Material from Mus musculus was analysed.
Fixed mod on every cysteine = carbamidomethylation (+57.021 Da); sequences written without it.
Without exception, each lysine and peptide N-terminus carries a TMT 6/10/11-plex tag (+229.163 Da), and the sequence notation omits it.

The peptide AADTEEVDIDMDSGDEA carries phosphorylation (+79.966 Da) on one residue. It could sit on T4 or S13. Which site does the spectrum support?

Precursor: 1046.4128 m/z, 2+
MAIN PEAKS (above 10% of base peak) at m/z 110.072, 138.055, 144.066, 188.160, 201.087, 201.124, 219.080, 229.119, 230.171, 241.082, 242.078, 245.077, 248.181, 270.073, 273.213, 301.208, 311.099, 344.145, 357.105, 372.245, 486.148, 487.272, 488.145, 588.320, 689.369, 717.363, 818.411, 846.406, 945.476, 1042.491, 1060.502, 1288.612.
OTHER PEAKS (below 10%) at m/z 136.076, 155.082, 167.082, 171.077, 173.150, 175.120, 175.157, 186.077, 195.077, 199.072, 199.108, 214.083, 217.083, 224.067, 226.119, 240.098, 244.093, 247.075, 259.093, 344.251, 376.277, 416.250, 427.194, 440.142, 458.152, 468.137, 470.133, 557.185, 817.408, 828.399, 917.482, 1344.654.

The answer is S13, corresponding to AADTEEVDIDMDS[+79.9663]GDEA. Compatible with b5 at 717.363, b6 at 846.406 and b8 at 1060.502: S13. Not compatible: T4.

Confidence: 99%
Assigned peaks: 301.208 [b1]; 372.245 [b2]; 487.272 [b3]; 588.320 [b4]; 717.363 [b5]; 846.406 [b6]; 945.476 [b7]; 1060.502 [b8]; 1288.612 [b10]; 201.087 [y2-H2O]; 828.399 [b6-H2O]; 1042.491 [b8-H2O]; 273.213 [a1]; 344.251 [a2]; 689.369 [a5]; 818.411 [a6]; 917.482 [a7]; 199.072 [internal DT-H2O]; 201.124 [internal EV-CO]; 217.083 [internal DT]; 219.080 [internal DM-CO]; 229.119 [internal EV]; 241.082 [internal EE-H2O]; 245.077 [internal DE]; 247.075 [internal DM]; 259.093 [internal EE]; 344.145 [internal EVD]; 230.171 [intact tag]